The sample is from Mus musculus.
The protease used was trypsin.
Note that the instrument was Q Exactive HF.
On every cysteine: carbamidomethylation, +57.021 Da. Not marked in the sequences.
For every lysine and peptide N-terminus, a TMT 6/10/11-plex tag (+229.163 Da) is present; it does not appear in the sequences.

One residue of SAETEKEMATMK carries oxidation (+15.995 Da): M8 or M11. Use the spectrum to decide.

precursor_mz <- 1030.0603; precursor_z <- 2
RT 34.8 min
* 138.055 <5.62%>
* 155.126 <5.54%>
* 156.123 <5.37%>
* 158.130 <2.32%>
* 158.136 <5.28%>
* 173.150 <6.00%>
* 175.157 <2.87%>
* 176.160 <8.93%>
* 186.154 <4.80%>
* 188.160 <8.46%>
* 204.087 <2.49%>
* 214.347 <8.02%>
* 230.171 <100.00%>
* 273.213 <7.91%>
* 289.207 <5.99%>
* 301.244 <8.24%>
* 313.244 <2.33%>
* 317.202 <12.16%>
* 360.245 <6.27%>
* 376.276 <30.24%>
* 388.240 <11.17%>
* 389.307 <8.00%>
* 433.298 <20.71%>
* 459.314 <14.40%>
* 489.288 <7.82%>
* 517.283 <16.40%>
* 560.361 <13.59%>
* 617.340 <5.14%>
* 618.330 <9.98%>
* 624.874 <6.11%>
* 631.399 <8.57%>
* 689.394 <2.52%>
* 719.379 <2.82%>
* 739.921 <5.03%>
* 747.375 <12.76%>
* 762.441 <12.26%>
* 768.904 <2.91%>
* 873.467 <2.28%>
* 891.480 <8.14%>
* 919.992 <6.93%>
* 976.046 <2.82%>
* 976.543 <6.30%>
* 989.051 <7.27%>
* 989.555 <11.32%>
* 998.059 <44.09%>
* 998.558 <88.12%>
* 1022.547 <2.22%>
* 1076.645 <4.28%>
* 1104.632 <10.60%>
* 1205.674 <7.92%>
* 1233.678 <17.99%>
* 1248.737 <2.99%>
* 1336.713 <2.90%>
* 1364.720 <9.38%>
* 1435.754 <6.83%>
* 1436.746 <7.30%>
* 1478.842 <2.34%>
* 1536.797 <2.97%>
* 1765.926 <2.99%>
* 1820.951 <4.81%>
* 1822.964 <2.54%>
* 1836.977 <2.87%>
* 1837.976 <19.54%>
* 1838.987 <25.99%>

Agreement with b8 at 1364.720, b9 at 1435.754 and b10 at 1536.797 is found for M11 but not for M8. It sits on M11: SAETEKEMATM[+15.9949]K.

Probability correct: 0.99
Ions assigned:
- 230.171: cleaved tag
- 289.207: a1
- 317.202: b1
- 360.245: a2
- 376.276: y1
- 388.240: b2
- 459.314: y2-CH4SO
- 489.288: a3
- 517.283: b3
- 560.361: y3-CH4SO
- 617.340: b7++
- 618.330: b4
- 631.399: y4-CH4SO
- 719.379: a5
- 747.375: b5
- 762.441: y5-CH4SO
- 768.904: b10++
- 891.480: y6-CH4SO
- 998.059: p-CH4SO++
- 998.558: p-CH4SO++ 13C
- 1104.632: b6
- 1205.674: a7
- 1233.678: b7
- 1248.737: y7-CH4SO
- 1336.713: a8
- 1364.720: b8
- 1435.754: b9
- 1436.746: b9 13C
- 1536.797: b10